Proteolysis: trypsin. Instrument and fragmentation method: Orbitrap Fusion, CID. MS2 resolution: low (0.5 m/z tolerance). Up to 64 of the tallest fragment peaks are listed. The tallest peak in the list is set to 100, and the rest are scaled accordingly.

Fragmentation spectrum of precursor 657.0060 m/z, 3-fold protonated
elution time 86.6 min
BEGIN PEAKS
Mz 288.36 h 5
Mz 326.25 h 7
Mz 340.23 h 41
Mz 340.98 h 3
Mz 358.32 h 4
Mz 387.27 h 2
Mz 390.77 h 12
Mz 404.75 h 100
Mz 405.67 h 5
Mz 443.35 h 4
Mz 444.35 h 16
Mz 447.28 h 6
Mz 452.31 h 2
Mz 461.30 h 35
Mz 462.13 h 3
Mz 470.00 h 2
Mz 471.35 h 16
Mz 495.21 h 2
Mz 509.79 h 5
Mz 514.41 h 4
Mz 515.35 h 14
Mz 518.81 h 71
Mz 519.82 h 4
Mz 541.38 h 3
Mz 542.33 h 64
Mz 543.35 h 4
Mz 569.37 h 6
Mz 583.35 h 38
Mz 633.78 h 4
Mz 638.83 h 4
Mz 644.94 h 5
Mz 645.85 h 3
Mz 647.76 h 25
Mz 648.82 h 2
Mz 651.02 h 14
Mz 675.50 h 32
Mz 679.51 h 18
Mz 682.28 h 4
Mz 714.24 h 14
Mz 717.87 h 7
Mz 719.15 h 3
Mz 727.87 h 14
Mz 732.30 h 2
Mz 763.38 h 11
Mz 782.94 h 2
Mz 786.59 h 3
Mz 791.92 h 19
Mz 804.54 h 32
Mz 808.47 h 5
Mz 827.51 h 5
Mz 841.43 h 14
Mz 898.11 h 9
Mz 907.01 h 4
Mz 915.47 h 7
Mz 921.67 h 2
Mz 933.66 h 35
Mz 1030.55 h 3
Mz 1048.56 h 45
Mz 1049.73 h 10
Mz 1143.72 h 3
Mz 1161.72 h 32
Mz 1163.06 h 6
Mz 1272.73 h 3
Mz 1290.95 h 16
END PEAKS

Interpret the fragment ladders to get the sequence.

The neutral mass calculated from the precursor m/z 657.0060 and charge 3+ is 1967.996 Da.

y ions read from the C-terminal end; the starting point is water plus a proton (19.018):
y2 288.36: +269.34 = a gap that may be L/I + R (this step gives no order)
y3 387.27: +98.91 = V
y4 444.35: +57.08 = G
y5 515.35: +71.00 = A
y6 675.50: +160.15 = C(+57.02)
y7 804.54: +129.04 = E
y8 933.66: +129.12 = E
y9 1048.56: +114.90 = D
y10 1161.72: +113.16 = L/I
Subtracting the last y ion from MH+: 807.28 = residues not identified by this step

b ladder (N-terminus first), start = proton (1.007):
b 358.32: +357.31 = a gap that may be Q, or A + G, after taking off the terminal +229.16 (this step gives no order)
b 471.35: +113.03 = L/I
b 542.33: +70.98 = A
b 679.51: +137.18 = H
b 808.47: +128.96 = E
b 921.67: +113.20 = L/I

Partial sequence: {357.31}LAHELDEEC[Carbamidomethyl]AGV{269.34}. Read L as L or I.

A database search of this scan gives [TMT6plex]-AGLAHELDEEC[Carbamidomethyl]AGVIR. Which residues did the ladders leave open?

357.31 = [TMT6plex]-AG (calculated 357.222)
269.34 = IR (calculated 269.185)
The peptide's calculated mass is 1967.994 Da.

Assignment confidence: 0.99
Fragment annotation:
mz,ion
288.36,y2+
340.23,b5++ or b2-H2O+
358.32,b2+
387.27,y3+
404.75,b6++
443.35,a3+
444.35,y4+
461.30,b7++
471.35,b3+
515.35,y5+
518.81,b8++
542.33,b4+
543.35,b4+ 13C
583.35,b9++
647.76,b10++
651.02,precursor-H2O+++
675.50,y6+
679.51,b5+
714.24,y12++
727.87,b11++
763.38,b12++
786.59,y7-H2O+
791.92,b13++
804.54,y7+
808.47,b6+
841.43,b14++
898.11,b15++
921.67,b7+
933.66,y8+
1030.55,y9-H2O+
1048.56,y9+
1049.73,y9+ 13C
1161.72,y10+
1272.73,y11-H2O+